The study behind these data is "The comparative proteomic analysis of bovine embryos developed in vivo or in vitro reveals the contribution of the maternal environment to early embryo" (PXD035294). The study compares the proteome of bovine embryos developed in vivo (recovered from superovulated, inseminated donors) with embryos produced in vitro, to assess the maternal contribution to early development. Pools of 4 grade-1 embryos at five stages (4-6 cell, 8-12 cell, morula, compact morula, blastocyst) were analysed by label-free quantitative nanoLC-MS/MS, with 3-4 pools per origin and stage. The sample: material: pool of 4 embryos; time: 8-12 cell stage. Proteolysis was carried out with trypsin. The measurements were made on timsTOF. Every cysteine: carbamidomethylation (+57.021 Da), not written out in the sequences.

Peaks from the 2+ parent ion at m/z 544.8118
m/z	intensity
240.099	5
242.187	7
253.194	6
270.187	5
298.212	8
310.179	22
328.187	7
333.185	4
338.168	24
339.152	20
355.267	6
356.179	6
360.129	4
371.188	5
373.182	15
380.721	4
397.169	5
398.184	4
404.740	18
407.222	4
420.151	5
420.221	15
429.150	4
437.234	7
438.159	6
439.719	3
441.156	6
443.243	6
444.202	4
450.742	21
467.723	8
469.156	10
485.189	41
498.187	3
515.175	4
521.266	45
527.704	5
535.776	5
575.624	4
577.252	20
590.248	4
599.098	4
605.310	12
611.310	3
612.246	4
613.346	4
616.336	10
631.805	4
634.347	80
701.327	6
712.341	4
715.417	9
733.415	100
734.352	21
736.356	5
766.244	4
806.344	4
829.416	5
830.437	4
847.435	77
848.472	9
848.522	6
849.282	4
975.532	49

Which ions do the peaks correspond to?
y5 at 605.310, y6 +E at 734.352, y7 +L at 847.435, y8 +K at 975.532, b2 +IK at 242.187, b3 +L at 355.267, b5 +EE at 613.346, y7-H2O at 829.416

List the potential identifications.
1. IKLEEETVK (99%)

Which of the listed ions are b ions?
b2, b3 and b5.